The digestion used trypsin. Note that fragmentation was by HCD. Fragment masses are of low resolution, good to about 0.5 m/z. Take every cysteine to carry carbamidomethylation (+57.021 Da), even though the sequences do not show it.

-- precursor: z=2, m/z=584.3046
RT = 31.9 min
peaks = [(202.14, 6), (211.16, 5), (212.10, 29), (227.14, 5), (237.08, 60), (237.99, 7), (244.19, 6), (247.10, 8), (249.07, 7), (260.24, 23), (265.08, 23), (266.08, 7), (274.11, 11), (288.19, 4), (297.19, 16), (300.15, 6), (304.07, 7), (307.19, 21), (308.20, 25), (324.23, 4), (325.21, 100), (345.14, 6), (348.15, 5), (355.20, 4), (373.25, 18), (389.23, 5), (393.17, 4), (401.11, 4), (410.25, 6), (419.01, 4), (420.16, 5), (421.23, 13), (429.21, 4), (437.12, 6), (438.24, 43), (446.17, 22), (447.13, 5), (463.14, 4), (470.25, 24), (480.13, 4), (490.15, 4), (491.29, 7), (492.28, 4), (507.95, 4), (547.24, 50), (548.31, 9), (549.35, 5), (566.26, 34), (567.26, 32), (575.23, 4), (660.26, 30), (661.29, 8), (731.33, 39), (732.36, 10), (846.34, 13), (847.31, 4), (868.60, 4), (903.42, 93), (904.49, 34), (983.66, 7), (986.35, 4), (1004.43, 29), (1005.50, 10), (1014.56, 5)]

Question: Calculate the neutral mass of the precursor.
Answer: The neutral mass is 1166.595 Da, from (m/z − 1.00728) × 2.

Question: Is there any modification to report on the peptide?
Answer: Modifications to report: none.

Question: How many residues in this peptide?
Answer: Length: 11 residues.

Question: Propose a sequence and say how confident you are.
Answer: YTGDALTGTLR (0.99)

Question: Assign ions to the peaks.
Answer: 288.19 [y(2)]; 389.23 [y(3)]; 446.17 [y(4)]; 547.24 [y(5)]; 274.11 [y(5)++]; 660.26 [y(6)]; 731.33 [y(7)]; 846.34 [y(8)]; 903.42 [y(9)]; 1004.43 [y(10)]; 265.08 [b(2)]; 437.12 [b(4)]; 429.21 [y(4)-NH3]; 986.35 [y(10)-H2O]; 247.10 [b(2)-H2O]; 304.07 [b(3)-H2O]; 419.01 [b(4)-H2O]; 490.15 [b(5)-H2O]; 237.08 [a(2)]; 480.13 [a(5)]; 575.23 [precursor-H2O++]; 447.13 [y(4) 13C]; 548.31 [y(5) 13C]; 661.29 [y(6) 13C]; 732.36 [y(7) 13C]; 847.31 [y(8) 13C]; 904.49 [y(9) 13C]; 1005.50 [y(10) 13C]

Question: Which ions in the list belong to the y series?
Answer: y2, y3, y4, y5, y6, y7, y8, y9 and y10.

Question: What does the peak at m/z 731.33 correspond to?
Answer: m/z 731.33 corresponds to y(7), i.e. the last 7 residues (ALTGTLR), charge 1+.